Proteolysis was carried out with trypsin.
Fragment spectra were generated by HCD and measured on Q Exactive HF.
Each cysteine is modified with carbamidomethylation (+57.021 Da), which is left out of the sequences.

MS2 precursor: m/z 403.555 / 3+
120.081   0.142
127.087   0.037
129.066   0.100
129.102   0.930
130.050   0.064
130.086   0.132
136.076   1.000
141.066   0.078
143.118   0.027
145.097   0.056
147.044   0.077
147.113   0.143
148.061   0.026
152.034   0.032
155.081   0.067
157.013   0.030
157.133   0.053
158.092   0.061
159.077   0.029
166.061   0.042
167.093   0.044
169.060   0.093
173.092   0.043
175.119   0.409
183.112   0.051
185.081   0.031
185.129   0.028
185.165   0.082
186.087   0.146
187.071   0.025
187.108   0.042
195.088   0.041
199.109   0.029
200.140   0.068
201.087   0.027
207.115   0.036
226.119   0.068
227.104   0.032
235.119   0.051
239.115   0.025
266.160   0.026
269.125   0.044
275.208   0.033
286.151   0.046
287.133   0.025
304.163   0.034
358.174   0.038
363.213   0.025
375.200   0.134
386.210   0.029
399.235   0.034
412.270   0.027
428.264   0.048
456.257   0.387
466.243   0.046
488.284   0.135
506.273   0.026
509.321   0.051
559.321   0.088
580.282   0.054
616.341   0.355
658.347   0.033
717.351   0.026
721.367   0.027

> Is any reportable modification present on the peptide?
Modifications to report: none.

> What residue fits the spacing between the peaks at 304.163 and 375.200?
Spacing 71.037 -> alanine (A), residue mass 71.037.

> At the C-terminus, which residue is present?
R = arginine.

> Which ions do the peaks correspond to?
175.119 y1+; 304.163 y2+; 375.200 y3+; 488.284 y4+; 559.321 y5+; 616.341 y6+; 286.151 b2+; 399.235 b3+; 456.257 b4+; 721.367 b7+; 158.092 y1-NH3+; 287.133 y2-NH3+; 358.174 y3-NH3+; 269.125 b2-NH3+; 428.264 a4+

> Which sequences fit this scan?
REIGHGALAER
Est. probability: 0.95
Also possible: RELGHGALAER [0.05]

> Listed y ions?
y1, y2, y3, y4, y5 and y6.

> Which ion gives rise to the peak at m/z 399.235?
That peak, m/z 399.235, is b3+: the first 3 residues (REI), charge 1+.